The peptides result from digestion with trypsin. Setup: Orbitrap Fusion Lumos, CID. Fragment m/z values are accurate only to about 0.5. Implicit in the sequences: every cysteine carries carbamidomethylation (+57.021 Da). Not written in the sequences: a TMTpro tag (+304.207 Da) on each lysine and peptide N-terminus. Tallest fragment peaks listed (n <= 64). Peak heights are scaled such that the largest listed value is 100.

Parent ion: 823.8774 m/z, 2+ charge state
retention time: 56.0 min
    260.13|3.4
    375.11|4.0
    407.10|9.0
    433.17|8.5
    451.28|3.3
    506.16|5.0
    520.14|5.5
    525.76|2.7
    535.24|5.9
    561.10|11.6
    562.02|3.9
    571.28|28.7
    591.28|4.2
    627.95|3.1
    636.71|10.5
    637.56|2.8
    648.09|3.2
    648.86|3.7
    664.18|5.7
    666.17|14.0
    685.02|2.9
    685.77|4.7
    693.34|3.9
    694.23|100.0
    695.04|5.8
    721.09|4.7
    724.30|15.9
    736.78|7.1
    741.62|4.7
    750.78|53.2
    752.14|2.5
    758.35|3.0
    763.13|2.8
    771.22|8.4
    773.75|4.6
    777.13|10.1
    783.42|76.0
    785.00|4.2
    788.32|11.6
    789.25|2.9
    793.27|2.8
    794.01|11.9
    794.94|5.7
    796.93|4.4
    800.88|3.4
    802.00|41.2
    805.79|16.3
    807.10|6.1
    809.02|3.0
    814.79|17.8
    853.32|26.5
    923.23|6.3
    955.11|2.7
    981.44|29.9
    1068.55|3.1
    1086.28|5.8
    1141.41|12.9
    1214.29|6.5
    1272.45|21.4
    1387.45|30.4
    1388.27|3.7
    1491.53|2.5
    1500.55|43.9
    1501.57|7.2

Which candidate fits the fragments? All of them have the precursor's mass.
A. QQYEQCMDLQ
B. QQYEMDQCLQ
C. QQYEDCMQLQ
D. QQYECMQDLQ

Choice A, QQYEQCMDLQ. The counts of b and y ions that match are 17 for A, 11 for B, 11 for C and 13 for D.

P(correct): 99%
Fragment annotation: 260.13 -> y2, 375.11 -> y3, 506.16 -> y4, 666.17 -> y5, 794.01 -> y6, 923.23 -> y7, 1086.28 -> y8, 1214.29 -> y9, 433.17 -> b1, 561.10 -> b2, 724.30 -> b3, 853.32 -> b4, 981.44 -> b5, 1141.41 -> b6, 1272.45 -> b7, 1387.45 -> b8, 1500.55 -> b9, 648.09 -> y5-H2O, 777.13 -> y6-NH3, 814.79 -> parent-H2O++, 562.02 -> b2 isotope, 794.94 -> y6 isotope, 1388.27 -> b8 isotope, 1501.57 -> b9 isotope